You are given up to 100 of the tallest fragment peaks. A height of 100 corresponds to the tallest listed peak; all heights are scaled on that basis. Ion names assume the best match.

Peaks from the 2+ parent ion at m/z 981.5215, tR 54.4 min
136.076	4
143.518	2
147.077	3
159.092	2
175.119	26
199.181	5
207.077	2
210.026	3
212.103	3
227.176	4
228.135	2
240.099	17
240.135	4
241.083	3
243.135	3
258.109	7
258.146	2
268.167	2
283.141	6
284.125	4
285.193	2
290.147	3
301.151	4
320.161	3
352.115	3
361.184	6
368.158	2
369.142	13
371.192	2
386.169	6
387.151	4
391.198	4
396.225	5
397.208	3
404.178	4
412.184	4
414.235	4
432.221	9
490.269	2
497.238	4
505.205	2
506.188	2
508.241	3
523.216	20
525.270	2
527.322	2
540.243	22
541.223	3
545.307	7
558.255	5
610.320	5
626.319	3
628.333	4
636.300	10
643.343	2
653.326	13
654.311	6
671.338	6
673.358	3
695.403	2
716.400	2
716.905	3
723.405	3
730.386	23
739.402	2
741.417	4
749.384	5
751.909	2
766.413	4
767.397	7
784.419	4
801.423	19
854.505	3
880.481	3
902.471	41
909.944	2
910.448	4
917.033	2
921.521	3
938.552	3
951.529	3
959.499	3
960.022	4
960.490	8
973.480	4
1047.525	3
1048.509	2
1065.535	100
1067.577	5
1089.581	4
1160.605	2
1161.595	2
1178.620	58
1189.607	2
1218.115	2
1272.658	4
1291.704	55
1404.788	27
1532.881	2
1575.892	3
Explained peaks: 175.119 y1+, 290.147 y2+, 361.184 y3+, 432.221 y4+, 545.307 y5+, 673.358 y6+, 730.386 y7+, 801.423 y8+, 902.471 y9+, 1065.535 y10+, 1178.620 y11+, 1291.704 y12+, 1404.788 y13+, 1575.892 y14+, 258.109 b2+, 387.151 b3+, 558.255 b4+, 671.338 b5+, 784.419 b6+, 1047.525 y10-H2O+, 1048.509 y10-NH3+, 1160.605 y11-H2O+, 240.099 b2-H2O+, 241.083 b2-NH3+, 369.142 b3-H2O+, 540.243 b4-H2O+, 541.223 b4-NH3+, 653.326 b5-H2O+, 654.311 b5-NH3+, 766.413 b6-H2O+, 767.397 b6-NH3+, 880.481 b7-NH3+, 1272.658 b11-NH3+, 643.343 a5+, 199.181 LL-CO internal, 227.176 LL internal, 283.141 EK(+43.01)-H2O internal, 285.193 K(+43.01)L internal, 301.151 EK(+43.01) internal, 371.192 LAAD internal, 396.225 EK(+43.01)L-H2O internal, 414.235 EK(+43.01)L internal, 527.322 EK(+43.01)LL internal, 136.076 immonium Y
Leading candidate: EQEK(+43.01)LLIYTAGQLAADR
Conf.: 0.90
Theoretical neutral mass: 1961.0218 Da
Species: Candidatus Nitrospira

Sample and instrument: The sample comes from Candidatus Nitrospira inopinata. Digested with trypsin. Spectra were acquired by HCD fragmentation; the instrument was Q Exactive HF.